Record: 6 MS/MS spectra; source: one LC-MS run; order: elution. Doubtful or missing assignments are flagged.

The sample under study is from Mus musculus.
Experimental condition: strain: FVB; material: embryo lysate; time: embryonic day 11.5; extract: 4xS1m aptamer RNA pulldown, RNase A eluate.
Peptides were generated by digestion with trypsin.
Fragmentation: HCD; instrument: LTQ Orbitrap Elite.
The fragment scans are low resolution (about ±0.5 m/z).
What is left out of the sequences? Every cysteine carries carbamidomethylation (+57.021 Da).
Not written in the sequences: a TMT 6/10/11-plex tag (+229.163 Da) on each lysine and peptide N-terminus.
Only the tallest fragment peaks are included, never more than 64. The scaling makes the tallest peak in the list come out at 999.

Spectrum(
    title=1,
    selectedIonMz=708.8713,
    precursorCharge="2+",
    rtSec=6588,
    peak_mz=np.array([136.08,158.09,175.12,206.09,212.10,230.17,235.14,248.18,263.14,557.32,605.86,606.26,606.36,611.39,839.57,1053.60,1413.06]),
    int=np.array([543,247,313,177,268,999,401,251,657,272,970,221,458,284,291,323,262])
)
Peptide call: none found

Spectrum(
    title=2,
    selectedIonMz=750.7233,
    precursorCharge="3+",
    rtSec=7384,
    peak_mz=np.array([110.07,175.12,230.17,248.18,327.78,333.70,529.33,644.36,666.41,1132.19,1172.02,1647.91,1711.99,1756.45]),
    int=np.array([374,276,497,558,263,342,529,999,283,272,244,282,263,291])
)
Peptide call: DLAHTPSQLEGLDPATEAR (confidence 90%)
Elemental formula: C93[13C]4H157N26[15N]O34
Theoretical neutral mass: 2249.1491 Da
Error: -0.4 ppm
What each peak is: 110.07 Imm-H; 175.12 y1; 333.70 b4++; 529.33 b3; 644.36 y6; 666.41 b4

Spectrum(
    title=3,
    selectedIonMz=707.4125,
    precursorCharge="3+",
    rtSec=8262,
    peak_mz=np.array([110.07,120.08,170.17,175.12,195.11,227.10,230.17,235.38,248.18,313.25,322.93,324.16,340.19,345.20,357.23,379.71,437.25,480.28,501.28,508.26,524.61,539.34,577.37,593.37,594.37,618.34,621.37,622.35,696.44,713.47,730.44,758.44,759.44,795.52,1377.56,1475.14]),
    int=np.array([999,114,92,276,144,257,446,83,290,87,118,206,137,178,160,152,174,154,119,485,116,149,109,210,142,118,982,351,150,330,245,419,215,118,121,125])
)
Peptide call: none found

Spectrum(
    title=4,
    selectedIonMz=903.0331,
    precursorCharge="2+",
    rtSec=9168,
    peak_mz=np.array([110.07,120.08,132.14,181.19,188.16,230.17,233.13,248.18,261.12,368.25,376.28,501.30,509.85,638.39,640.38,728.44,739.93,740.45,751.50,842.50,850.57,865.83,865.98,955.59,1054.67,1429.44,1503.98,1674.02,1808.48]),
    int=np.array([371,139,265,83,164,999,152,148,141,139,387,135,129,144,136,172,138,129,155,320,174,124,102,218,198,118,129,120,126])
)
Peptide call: DRHLVVQILLPCL (confidence 40%)
What each peak is: 110.07 Imm-H; 132.14 y1; 501.30 b2; 638.39 b3; 728.44 y6; 751.50 b4; 850.57 b5; 955.59 y8; 1054.67 y9; 1674.02 b12

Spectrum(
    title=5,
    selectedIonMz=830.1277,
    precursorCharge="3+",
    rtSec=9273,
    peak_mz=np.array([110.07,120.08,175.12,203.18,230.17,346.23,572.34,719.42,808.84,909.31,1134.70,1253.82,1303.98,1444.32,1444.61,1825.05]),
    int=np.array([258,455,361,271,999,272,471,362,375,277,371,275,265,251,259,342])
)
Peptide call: no peptide assigned

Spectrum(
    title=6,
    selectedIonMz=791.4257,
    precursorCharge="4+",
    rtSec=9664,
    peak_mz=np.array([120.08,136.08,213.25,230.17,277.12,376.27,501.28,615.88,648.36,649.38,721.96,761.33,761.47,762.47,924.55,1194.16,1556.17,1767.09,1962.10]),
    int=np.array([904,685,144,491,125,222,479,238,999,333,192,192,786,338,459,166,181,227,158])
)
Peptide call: DGVFLYFEDNAGVIVNNKGEM(ox)K (confidence 60%)
What each peak is: 120.08 Imm-F; 136.08 Imm-Y; 376.27 y1; 501.28 b3; 648.36 b4; 649.38 b4 isotope; 761.47 b5; 762.47 b5 isotope; 924.55 b6 or y13++